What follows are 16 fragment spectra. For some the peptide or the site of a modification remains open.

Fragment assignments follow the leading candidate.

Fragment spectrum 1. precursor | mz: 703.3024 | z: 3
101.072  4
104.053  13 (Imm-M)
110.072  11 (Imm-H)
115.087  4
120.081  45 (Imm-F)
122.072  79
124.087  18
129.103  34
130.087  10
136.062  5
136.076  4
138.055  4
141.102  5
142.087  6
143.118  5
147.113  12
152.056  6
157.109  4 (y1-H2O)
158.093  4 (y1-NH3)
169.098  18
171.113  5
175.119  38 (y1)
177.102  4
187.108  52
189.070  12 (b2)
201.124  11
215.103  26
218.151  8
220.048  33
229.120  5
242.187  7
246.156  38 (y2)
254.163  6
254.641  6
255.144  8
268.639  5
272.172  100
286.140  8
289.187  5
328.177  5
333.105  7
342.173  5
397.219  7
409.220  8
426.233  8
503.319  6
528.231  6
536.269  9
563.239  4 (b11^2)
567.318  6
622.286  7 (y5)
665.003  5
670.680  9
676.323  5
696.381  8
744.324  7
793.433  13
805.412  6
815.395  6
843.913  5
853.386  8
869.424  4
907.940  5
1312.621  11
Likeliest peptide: MGAGPGPRPHS[Phospho]M[Oxidation]VDFNDAR
Confidence in the match: 0.90
Chemical formula: C84H131N28O30PS2
Explained intensity: 21%

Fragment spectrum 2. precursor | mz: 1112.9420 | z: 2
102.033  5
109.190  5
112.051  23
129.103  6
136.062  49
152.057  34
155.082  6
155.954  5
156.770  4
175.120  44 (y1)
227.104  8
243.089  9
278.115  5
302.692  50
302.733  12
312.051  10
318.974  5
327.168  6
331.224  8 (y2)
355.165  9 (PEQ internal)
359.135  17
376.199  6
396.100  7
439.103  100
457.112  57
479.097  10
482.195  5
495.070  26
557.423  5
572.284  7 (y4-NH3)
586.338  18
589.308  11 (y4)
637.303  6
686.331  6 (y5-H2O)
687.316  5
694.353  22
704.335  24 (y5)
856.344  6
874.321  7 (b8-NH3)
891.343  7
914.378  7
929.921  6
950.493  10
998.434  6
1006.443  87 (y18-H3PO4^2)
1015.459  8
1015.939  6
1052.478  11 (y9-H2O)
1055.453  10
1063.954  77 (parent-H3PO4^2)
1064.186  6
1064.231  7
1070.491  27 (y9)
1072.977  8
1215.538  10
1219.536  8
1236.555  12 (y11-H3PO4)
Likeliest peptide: DGPEQSNYPS[Phospho]PPGDDEERR
Confidence in the match: 0.90
Chemical formula: C87H130N27O40P
Explained intensity: 34%

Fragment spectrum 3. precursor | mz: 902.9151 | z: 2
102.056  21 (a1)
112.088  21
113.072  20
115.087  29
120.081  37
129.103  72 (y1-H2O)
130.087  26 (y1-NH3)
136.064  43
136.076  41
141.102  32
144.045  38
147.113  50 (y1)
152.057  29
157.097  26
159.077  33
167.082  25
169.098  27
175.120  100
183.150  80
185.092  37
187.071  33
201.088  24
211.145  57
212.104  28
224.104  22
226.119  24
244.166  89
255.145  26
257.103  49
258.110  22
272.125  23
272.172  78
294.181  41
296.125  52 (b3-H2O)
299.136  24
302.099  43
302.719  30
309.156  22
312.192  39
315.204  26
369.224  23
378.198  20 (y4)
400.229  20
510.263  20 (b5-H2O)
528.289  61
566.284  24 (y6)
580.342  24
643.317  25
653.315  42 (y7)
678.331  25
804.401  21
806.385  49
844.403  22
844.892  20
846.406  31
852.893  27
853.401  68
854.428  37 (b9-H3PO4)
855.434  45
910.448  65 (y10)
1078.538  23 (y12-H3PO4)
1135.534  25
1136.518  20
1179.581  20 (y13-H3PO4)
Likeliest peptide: ESPLTTS[Phospho]VGSLSSTSGSK
Confidence in the match: 0.75
Runners-up: ESPLTT[Phospho]SVGSLSSTSGSK, 0.10
These differ only in where the modification sits.

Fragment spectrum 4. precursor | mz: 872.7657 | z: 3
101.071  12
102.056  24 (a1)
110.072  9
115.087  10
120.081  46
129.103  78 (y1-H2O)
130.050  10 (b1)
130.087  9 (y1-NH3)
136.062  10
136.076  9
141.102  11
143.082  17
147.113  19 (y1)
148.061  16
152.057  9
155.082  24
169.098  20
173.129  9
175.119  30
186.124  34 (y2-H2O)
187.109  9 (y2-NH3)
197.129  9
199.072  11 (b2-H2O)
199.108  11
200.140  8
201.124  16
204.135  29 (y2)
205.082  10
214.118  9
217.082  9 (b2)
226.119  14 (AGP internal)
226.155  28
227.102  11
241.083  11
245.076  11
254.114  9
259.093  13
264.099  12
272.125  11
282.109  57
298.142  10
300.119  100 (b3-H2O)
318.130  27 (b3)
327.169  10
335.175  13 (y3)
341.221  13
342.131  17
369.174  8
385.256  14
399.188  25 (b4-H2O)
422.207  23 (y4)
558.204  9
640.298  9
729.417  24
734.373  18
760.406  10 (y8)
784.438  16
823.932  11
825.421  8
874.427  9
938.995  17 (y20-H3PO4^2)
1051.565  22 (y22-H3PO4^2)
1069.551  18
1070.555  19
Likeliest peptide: [Acetyl]-SSTVPKPARLSSGPPNS[Phospho]AGPALSMGK
Confidence in the match: 0.40
Runners-up: [Acetyl]-SSTVPKPARLSS[Phospho]GPPNSAGPALSMGK, 0.30; [Acetyl]-SSTVPKPARLS[Phospho]SGPPNSAGPALSMGK, 0.20
These differ only in where the modification sits.

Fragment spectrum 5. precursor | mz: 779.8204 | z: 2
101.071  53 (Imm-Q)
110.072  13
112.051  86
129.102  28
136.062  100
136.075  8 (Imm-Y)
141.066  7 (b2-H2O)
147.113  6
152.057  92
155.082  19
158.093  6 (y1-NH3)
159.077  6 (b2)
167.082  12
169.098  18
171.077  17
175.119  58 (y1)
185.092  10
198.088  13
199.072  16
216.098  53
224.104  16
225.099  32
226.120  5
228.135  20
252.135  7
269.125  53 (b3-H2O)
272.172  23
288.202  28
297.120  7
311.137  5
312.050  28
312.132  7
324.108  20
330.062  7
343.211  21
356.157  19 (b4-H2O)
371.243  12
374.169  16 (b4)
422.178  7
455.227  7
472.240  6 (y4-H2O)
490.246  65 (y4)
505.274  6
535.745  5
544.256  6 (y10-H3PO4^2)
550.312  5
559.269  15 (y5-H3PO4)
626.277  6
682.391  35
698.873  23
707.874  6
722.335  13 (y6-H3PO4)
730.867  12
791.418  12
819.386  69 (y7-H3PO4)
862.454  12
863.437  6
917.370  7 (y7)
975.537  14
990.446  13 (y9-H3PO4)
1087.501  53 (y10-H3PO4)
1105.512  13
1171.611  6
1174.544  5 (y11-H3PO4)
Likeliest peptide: ASQSPGNPYS[Phospho]PSMR
Confidence in the match: 0.98
Chemical formula: C61H96N19O25PS
Explained intensity: 35%

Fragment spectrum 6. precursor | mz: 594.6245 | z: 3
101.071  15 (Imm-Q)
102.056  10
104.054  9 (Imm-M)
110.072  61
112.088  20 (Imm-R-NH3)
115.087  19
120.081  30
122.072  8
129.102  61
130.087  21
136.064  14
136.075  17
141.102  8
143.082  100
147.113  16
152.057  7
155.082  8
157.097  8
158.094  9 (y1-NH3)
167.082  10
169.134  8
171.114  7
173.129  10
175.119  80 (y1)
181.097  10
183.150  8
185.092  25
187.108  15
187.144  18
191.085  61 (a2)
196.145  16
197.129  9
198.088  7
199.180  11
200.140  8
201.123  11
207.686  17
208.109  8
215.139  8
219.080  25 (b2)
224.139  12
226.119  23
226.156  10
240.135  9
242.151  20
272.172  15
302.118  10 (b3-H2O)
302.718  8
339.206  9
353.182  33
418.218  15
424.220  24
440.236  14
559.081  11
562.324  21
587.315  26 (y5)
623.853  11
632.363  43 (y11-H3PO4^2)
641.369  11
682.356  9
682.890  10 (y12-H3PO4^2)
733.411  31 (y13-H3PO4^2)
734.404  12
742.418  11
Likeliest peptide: SMTTPQILRS[Phospho]PLSDR
Confidence in the match: 0.80
Runners-up: SMTT[Phospho]PQILRSPLSDR, 0.05
These differ only in where the modification sits.

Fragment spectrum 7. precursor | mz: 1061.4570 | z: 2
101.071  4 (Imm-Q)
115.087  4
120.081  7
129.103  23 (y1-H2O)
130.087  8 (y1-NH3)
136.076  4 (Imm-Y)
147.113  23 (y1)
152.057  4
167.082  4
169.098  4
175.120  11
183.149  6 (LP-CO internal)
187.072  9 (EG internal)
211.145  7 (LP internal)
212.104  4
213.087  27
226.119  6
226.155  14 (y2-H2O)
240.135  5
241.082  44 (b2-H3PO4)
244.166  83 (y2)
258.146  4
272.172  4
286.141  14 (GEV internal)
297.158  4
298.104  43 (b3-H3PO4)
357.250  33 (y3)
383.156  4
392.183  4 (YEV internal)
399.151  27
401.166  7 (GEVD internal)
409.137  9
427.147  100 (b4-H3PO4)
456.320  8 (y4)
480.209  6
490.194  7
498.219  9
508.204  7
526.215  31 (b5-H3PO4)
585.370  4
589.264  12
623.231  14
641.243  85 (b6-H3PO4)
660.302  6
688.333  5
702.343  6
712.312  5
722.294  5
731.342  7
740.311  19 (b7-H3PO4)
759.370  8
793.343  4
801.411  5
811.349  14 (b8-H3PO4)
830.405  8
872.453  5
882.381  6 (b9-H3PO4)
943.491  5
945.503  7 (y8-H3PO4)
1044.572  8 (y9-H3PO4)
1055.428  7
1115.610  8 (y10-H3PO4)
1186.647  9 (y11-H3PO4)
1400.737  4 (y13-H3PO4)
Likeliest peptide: [Acetyl]-S[Phospho]EGEVDVAAVS[Phospho]QYEVLPK
Confidence in the match: 0.99
Chemical formula: C86H138N20O38P2
Explained intensity: 71%

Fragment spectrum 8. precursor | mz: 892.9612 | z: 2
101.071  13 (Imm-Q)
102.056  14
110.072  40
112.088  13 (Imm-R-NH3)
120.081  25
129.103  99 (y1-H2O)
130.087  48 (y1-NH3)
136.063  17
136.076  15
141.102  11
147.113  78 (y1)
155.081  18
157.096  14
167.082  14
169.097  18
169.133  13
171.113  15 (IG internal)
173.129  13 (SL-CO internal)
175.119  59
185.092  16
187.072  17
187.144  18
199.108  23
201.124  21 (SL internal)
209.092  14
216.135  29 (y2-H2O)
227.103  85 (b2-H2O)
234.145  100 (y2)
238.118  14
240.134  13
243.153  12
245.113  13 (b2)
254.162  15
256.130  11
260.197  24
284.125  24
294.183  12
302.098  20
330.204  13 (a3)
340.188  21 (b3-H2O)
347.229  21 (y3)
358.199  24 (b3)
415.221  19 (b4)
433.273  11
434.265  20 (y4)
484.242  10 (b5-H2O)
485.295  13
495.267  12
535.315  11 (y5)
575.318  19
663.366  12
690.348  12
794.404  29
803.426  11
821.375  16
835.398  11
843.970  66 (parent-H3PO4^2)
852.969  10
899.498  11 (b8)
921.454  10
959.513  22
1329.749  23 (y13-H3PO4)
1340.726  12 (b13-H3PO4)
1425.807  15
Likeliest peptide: [Acetyl]-TTIGSLQRLS[Phospho]ATSLSK
Confidence in the match: 0.95
Chemical formula: C72H130N21O29P
Explained intensity: 53%

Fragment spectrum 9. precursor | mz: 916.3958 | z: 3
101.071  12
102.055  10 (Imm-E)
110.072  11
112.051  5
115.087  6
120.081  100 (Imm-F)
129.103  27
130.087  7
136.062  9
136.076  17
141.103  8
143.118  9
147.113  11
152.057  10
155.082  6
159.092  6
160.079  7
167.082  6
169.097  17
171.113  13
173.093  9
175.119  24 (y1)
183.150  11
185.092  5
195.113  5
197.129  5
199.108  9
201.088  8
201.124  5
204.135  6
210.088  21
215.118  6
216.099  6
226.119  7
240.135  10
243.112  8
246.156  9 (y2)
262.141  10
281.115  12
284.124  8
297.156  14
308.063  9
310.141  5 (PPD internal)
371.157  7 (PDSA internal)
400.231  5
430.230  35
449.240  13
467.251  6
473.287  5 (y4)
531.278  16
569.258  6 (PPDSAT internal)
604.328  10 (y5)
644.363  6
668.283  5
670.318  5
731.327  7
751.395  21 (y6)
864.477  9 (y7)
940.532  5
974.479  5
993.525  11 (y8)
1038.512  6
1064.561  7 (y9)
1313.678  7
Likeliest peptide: MT[Phospho]PPDSATAASDNENTAEIFMNIAR
Confidence in the match: 0.30
Runners-up: MTPPDSATAAS[Phospho]DNENTAEIFMNIAR, 0.15; MTPPDSATAASDNENT[Phospho]AEIFMNIAR, 0.15; MTPPDS[Phospho]ATAASDNENTAEIFMNIAR, 0.15
These differ only in where the modification sits.

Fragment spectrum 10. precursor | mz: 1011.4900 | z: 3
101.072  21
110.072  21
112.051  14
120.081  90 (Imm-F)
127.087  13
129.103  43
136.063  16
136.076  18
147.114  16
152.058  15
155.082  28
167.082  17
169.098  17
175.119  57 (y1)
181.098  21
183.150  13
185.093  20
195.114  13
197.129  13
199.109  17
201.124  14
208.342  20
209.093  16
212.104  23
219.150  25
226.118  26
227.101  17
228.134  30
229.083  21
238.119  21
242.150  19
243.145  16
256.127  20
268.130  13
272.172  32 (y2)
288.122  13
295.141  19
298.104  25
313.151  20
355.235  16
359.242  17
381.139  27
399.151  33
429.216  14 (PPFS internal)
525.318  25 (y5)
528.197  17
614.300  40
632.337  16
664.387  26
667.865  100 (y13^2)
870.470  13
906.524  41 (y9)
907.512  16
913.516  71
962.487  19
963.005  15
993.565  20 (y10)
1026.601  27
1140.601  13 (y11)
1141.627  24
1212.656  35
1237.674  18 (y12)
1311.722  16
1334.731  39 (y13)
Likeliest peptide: ILNRTS[Phospho]AATM[Oxidation]SSNPGTPPFSPGLNPGVPR
Confidence in the match: 0.25
Runners-up: ILNRTSAATM[Oxidation]SS[Phospho]NPGTPPFSPGLNPGVPR, 0.20; ILNRT[Phospho]SAATM[Oxidation]SSNPGTPPFSPGLNPGVPR, 0.15; ILNRTSAATM[Oxidation]S[Phospho]SNPGTPPFSPGLNPGVPR, 0.15
These differ only in where the modification sits.

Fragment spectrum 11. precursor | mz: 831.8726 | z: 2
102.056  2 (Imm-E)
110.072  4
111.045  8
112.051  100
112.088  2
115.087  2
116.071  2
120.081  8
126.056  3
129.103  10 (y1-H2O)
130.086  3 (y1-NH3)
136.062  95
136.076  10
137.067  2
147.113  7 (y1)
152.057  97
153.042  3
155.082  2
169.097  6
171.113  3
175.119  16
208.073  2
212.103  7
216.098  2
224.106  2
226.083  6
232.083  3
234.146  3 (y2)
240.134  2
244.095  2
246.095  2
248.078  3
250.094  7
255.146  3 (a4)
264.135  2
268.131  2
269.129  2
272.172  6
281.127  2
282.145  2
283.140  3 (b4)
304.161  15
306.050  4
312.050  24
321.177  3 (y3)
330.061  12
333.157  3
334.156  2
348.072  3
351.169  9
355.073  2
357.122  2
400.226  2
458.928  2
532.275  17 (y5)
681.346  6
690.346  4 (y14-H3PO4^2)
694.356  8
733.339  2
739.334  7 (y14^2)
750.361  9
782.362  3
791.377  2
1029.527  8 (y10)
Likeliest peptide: GGAPPSS[Phospho]PGELTPNSSK
Confidence in the match: 0.70
Runners-up: GGAPPS[Phospho]SPGELTPNSSK, 0.15
These differ only in where the modification sits.

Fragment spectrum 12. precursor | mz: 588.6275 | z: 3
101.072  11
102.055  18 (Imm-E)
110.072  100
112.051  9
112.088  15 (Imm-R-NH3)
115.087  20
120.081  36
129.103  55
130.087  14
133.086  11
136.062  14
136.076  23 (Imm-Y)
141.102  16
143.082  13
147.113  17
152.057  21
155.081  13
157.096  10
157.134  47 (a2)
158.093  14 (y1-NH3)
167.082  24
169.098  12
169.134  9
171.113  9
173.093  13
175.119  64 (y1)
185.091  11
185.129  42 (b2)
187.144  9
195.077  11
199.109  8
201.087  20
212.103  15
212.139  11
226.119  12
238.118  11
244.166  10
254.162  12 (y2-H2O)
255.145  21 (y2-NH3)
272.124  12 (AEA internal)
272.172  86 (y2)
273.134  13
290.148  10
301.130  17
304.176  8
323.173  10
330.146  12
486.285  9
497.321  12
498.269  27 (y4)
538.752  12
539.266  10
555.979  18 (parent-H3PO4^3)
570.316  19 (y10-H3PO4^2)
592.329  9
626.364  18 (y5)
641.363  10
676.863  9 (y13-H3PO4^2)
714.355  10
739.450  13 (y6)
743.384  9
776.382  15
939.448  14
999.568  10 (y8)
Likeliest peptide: LAEAAAAS[Phospho]PYIKPEPR
Confidence in the match: 0.99
Chemical formula: C76H123N20O26P
Explained intensity: 39%

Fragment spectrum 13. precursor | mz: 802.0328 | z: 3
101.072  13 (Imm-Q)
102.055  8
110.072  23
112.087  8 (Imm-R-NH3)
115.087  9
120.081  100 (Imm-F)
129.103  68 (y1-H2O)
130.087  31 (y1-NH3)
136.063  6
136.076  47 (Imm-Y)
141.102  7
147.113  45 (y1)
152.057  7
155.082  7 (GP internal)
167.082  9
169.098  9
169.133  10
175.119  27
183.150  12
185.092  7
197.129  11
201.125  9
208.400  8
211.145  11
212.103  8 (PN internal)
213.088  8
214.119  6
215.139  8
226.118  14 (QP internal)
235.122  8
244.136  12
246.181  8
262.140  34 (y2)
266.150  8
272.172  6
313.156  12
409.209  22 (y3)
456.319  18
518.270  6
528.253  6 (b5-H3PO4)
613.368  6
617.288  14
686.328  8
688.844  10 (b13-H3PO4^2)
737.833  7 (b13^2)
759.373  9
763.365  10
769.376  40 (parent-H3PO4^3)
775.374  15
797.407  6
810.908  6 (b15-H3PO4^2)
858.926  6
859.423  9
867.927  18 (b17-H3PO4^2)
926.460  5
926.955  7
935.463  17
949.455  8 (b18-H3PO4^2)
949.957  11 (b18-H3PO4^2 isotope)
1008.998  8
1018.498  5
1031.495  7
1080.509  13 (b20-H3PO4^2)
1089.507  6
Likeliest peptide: RSS[Phospho]SQPNRPQQAGPFGGYFDK
Confidence in the match: 0.35
Runners-up: RSSS[Phospho]QPNRPQQAGPFGGYFDK, 0.35; RS[Phospho]SSQPNRPQQAGPFGGYFDK, 0.20
These differ only in where the modification sits.

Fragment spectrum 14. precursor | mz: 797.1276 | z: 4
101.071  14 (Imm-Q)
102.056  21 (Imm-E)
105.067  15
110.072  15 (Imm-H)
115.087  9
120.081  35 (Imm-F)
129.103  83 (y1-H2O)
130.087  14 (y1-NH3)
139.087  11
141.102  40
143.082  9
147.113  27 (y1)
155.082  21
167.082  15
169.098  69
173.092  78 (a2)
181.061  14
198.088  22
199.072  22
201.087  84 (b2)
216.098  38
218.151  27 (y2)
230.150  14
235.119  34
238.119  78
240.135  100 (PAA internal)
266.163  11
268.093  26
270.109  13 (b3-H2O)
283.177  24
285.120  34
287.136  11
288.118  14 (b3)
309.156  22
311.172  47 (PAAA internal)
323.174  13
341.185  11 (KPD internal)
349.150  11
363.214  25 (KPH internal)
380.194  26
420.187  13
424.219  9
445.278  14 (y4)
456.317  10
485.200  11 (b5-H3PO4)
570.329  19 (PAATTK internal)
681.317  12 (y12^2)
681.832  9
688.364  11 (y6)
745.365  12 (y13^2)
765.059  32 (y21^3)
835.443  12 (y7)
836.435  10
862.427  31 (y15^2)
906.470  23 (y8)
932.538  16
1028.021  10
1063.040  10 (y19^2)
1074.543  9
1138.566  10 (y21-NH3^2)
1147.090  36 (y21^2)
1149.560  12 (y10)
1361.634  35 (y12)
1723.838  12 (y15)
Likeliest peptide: AESQS[Phospho]PAAAPAATTKPHKPDQDAFNENLAK
Confidence in the match: 0.95
Chemical formula: C133H210N39O50P
Explained intensity: 57%

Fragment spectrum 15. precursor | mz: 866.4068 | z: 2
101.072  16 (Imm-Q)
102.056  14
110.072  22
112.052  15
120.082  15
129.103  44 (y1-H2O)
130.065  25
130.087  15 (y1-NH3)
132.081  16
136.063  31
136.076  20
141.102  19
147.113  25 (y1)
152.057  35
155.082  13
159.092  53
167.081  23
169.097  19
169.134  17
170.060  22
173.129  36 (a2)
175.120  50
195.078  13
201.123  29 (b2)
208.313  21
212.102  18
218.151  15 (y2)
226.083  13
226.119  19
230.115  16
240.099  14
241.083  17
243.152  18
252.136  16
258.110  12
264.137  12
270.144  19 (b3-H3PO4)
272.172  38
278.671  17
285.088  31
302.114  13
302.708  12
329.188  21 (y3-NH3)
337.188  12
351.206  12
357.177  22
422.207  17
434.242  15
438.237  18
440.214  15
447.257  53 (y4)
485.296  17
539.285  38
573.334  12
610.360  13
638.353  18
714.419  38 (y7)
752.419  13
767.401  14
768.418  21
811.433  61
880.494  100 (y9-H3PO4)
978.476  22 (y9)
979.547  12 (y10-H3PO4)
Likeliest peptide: SLS[Phospho]TSVVPS[Phospho]PAVTQAK
Confidence in the match: 0.35
Runners-up: SLSTS[Phospho]VVPS[Phospho]PAVTQAK, 0.20; S[Phospho]LSTSVVPS[Phospho]PAVTQAK, 0.15; SLST[Phospho]SVVPS[Phospho]PAVTQAK, 0.15
These differ only in where the modification sits.

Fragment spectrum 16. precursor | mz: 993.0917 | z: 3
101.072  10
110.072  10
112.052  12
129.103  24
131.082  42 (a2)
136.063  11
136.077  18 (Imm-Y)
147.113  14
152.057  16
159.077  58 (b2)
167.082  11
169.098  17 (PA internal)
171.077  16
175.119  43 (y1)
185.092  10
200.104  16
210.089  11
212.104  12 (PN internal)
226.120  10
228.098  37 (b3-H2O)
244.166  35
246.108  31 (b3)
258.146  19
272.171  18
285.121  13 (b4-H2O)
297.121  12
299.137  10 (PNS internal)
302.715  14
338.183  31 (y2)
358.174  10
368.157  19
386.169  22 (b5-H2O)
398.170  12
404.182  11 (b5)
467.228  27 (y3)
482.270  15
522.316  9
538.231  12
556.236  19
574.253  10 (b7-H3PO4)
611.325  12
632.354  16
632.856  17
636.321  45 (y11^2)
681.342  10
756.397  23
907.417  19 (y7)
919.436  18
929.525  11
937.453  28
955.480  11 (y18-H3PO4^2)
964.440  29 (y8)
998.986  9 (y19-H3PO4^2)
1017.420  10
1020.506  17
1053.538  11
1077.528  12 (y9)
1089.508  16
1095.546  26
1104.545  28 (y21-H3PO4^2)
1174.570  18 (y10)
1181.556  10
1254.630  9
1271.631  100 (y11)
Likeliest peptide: SASGTST[Phospho]PNSGS[Phospho]SRPATPPLGPVEDEYR
Confidence in the match: 0.25
Runners-up: SASGTST[Phospho]PNSGSS[Phospho]RPATPPLGPVEDEYR, 0.25; SASGTST[Phospho]PNSGSSRPAT[Phospho]PPLGPVEDEYR, 0.20; SASGTS[Phospho]TPNSGS[Phospho]SRPATPPLGPVEDEYR, 0.05
These differ only in where the modification sits.

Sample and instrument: Sample source (organism): Neurospora crassa. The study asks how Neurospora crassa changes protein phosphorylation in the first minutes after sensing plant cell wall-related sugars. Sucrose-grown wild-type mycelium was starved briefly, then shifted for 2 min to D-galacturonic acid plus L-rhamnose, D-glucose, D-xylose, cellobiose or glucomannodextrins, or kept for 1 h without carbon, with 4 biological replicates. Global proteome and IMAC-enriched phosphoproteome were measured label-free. Peptides were produced with trypsin as the protease. The spectra were recorded on Q Exactive.